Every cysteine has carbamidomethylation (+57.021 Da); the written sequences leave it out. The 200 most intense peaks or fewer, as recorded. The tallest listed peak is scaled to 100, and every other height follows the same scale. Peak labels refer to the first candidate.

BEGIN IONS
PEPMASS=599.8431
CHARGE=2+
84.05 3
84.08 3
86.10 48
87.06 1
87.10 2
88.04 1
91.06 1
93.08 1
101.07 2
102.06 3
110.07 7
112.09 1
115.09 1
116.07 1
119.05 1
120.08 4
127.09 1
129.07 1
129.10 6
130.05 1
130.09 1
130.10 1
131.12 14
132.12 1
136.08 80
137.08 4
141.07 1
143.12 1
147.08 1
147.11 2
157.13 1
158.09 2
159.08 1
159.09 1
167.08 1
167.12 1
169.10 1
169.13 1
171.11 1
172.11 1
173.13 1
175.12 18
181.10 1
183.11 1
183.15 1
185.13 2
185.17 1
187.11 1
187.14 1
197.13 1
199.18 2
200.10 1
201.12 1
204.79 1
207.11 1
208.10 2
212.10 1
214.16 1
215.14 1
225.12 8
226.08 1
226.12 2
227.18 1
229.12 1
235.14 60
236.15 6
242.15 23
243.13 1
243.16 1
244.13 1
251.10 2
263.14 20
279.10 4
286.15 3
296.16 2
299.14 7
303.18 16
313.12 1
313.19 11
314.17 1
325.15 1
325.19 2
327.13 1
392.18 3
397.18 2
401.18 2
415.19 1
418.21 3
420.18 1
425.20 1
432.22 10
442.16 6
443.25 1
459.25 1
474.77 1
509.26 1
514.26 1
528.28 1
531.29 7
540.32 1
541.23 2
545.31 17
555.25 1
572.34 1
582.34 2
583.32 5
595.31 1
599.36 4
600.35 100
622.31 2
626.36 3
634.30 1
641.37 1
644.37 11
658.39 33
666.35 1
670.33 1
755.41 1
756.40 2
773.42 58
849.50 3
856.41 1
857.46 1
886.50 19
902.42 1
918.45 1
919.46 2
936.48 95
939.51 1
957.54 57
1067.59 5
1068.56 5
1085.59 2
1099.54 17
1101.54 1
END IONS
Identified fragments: 175.12 y1 +R, 418.21 y3 +NE, 531.29 y4 +I, 644.37 y5 +I, 773.42 y6 +E, 886.50 y7 +L, 957.54 y8 +A, 1085.59 y9 +Q, 242.15 b2 +LQ, 313.19 b3 +A, 158.09 y1-NH3, 286.15 y2-H2O, 401.18 y3-NH3, 514.26 y4-NH3, 626.36 y5-H2O, 755.41 y6-H2O, 756.40 y6-NH3, 1067.59 y9-H2O, 1068.56 y9-NH3, 225.12 b2-NH3, 296.16 b3-NH3, 214.16 a2, 314.17 internal ALE, 84.05 imm E-H2O, 86.10 imm L/I, 87.06 imm N, 101.07 imm Q, 102.06 imm E, 112.09 imm R-NH3, 87.10 imm L/I 13C, 243.16 b2 13C
Potential peptides:
#1 LQALEIINER	almost certain
Mods: none | Formula: C52H91N15O17 | Calculated monoisotopic mass: 1197.6717 Da | Intensity explained: 34% | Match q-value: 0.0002 | Precursor neutral mass: 1197.672 Da

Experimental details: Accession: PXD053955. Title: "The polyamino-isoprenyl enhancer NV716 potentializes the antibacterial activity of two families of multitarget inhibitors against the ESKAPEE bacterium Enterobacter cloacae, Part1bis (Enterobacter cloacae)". The sample was sourced from Enterobacter cloacae. Cells treated overnight with probe plus NV716 were bead-lysed, clicked to desthiobiotin-PEG3-azide and enriched on streptavidin. Proteins ran briefly into a NuPAGE gel and were trypsin digested. LC-MS/MS ran on a Q Exactive Plus with HCD, label-free quantification. Sample conditions: strain: ATCC 23355; material: cell lysate; extract: streptavidin enrichment of click-labelled proteins. Protease: trypsin. Instrument of acquisition: Q Exactive Plus. Fragments with a clear isotope pattern were recalculated as singly charged ions.